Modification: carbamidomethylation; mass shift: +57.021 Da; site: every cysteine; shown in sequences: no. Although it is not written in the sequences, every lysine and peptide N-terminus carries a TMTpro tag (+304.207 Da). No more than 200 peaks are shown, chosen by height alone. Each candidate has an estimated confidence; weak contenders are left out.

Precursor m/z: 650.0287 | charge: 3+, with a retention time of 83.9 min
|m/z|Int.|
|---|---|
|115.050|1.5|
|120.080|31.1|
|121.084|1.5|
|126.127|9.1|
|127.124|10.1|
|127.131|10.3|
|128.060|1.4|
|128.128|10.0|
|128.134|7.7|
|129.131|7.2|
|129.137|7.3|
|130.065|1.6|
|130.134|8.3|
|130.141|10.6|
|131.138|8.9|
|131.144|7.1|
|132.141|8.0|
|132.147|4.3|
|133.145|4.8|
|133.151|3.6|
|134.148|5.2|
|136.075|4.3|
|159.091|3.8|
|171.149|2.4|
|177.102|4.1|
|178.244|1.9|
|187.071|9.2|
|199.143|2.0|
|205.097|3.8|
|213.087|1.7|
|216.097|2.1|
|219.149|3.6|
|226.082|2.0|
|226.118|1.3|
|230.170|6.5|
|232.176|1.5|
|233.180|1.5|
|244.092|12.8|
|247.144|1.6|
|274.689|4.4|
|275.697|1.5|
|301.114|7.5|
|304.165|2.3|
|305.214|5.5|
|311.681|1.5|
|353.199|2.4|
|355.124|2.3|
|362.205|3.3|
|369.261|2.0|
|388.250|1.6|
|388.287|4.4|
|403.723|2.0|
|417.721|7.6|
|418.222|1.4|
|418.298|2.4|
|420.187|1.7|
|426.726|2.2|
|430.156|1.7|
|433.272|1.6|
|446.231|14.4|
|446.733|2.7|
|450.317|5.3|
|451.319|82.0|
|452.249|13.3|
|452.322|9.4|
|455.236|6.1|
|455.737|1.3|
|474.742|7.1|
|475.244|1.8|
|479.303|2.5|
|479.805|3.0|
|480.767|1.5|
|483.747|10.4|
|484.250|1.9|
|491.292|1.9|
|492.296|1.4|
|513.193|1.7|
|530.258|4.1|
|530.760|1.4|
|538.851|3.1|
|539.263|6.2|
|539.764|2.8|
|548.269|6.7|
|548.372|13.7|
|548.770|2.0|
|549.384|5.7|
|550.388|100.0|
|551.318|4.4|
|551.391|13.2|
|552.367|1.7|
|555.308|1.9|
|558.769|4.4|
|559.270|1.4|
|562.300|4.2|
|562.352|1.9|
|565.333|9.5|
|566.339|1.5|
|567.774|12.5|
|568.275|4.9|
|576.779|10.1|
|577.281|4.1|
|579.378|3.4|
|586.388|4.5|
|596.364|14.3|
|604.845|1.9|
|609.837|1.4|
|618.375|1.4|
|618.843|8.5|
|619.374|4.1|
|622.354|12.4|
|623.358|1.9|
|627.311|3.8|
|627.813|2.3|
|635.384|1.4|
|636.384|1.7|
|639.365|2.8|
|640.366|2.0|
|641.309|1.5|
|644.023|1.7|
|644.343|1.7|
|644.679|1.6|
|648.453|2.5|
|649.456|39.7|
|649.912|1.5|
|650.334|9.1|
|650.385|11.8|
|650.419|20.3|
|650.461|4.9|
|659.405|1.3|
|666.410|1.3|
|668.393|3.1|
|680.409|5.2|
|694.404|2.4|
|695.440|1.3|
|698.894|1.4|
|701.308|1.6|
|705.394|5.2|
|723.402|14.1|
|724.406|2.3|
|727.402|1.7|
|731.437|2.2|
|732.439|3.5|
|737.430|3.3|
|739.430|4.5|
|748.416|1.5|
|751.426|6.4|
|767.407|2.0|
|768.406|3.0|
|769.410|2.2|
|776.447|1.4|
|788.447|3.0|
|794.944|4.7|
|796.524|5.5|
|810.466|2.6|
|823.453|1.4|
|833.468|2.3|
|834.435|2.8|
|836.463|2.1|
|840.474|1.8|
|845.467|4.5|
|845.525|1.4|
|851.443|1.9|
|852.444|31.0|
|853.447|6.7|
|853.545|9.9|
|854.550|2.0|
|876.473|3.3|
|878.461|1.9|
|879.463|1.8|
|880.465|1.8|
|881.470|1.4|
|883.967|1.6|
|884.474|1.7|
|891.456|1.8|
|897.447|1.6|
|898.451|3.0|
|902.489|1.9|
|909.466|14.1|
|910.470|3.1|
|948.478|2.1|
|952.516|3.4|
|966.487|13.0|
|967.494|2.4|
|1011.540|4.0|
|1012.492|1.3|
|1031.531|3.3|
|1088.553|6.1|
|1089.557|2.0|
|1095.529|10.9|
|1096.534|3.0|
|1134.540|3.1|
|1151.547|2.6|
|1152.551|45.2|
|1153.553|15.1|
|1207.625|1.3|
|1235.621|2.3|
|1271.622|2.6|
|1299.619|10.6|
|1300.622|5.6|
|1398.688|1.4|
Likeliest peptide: M[+15.9949]LGTEGGEGFVVK
Conf.: 99%
Mods: oxidation on M1 | Formula: C74[13C]14H144N16[15N]4O26S | Monoisotopic mass: 1947.0632 Da | Matched intensity: 60% | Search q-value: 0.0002 | Source protein: Heterogeneous nuclear ribonucleoprotein H (HNRNPH1, P31943) | Order not shown by the fragments: none
Fragment ions: 451.319 is y1 | 550.388 is y2 | 275.697 is y2^2+ | 796.524 is y4 | 853.545 is y5 | 452.249 is b1 | 565.333 is b2 | 622.354 is b3 | 723.402 is b4 | 852.444 is b5 | 909.466 is b6 | 966.487 is b7 | 1095.529 is b8 | 1152.551 is b9 | 1299.619 is b10 | 1398.688 is b11 | 659.405 is b4-64 | 705.394 is b4-18 | 788.447 is b5-64 | 834.435 is b5-18 | 845.467 is b6-64 | 891.456 is b6-18 | 902.489 is b7-64 | 948.478 is b7-18 | 1031.531 is b8-64 | 1088.553 is b9-64 | 1134.540 is b9-18 | 1235.621 is b10-64 | 881.470 is a6 | 1271.622 is a10 | 644.023 is precursor-18^3+ | 115.050 is int(GG) | 171.149 is int(VV-28) | 177.102 is int(GF-28) | 187.071 is int(EG) | 199.143 is int(VV) | 205.097 is int(GF) | 219.149 is int(FV-28) | 226.082 is int(EGG-18) | 244.092 is int(EGG) | 247.144 is int(FV) | 301.114 is int(GGEG) | 304.165 is int(GFV) | 120.080 is Imm-F | 305.214 is cleaved tag | 126.127 is reporter ion | 127.124 is reporter ion | 127.131 is reporter ion | 128.128 is reporter ion | 128.134 is reporter ion | 129.131 is reporter ion | 129.137 is reporter ion | 130.134 is reporter ion | 130.141 is reporter ion | 131.138 is reporter ion | 131.144 is reporter ion | 132.141 is reporter ion | 132.147 is reporter ion | 133.145 is reporter ion | 133.151 is reporter ion | 134.148 is reporter ion | 121.084 is Imm-F iso1 | 452.322 is y1 iso1 | 551.391 is y2 iso1 | 566.339 is b2 iso1 | 623.358 is b3 iso1 | 724.406 is b4 iso1 | 853.447 is b5 iso1 | 854.550 is y5 iso1 | 910.470 is b6 iso1 | 967.494 is b7 iso1 | 1089.557 is b9-64 iso1 | 1096.534 is b8 iso1 | 1153.553 is b9 iso1 | 1300.622 is b10 iso1

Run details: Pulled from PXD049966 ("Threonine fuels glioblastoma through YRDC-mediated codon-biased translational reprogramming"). This one is from Homo sapiens. Sample details: strain: GSC456; material: glioblastoma stem cells; health: glioblastoma; fraction: 04. The protein sample was treated with trypsin for digestion. The spectra come from Orbitrap Fusion Lumos, and fragmentation was by HCD.